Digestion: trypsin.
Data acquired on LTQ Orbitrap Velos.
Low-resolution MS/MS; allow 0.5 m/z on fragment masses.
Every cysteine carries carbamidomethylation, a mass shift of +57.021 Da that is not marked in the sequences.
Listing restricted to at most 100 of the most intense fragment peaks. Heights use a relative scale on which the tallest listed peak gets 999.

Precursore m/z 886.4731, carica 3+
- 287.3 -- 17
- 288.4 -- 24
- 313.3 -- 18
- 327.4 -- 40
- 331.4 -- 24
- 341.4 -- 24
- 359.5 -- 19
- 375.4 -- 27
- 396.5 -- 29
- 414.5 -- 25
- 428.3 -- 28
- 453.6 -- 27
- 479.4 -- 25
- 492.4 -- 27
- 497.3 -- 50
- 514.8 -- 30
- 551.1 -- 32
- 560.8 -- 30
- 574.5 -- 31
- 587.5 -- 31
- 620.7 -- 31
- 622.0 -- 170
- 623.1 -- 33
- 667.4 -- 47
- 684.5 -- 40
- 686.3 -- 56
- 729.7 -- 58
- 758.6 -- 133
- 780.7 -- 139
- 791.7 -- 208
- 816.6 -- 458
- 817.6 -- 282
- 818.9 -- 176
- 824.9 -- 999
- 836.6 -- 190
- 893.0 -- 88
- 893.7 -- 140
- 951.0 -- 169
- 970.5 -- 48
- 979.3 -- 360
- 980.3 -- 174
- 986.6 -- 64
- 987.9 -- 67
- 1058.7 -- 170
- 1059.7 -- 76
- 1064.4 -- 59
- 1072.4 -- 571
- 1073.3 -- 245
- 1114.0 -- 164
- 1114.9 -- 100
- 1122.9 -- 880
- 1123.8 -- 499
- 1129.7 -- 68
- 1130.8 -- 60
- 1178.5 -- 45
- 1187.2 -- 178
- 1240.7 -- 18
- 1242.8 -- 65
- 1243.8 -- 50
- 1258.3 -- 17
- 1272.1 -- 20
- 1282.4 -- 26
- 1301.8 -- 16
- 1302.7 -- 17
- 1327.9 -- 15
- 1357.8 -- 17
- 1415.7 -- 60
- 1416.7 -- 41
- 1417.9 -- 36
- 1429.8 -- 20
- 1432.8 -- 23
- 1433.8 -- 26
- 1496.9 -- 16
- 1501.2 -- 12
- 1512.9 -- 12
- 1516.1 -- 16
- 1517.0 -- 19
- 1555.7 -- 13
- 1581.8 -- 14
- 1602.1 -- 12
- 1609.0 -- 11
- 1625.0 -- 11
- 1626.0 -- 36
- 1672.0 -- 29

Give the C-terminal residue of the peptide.
Arginine, symbol R.

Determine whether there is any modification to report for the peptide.
No, there is none to report.

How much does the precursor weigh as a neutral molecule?
Evaluating 3 × (m/z − 1.00728) gives 2656.397 Da.

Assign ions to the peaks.
ion	m/z
y4	492.4
y7	816.6
y9	1058.7
y10	1129.7
y11	1242.8
y11^2+	622.0
y12	1357.8
y12^3+	453.6
y16	1672.0
y16^2+	836.6
y17^2+	893.0
y19^2+	979.3
y20^2+	1072.4
y21^2+	1122.9
y23^3+	824.9
b9	986.6
b14	1415.7
b6-NH3	684.5
y14^2+ or b7	758.6
b16-H2O^2+ or y22^3+	791.7
y23-H2O^3+ or y23-NH3^3+	818.9
y21-H2O^2+ or y21-NH3^2+	1114.0
y7 isotope	817.6
y9 isotope	1059.7
y10 isotope	1130.8
b14 isotope	1416.7

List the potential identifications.
ADVKTWGDLGVTGDLANKPVQLFGR
How sure: very high
Could also be: none in contention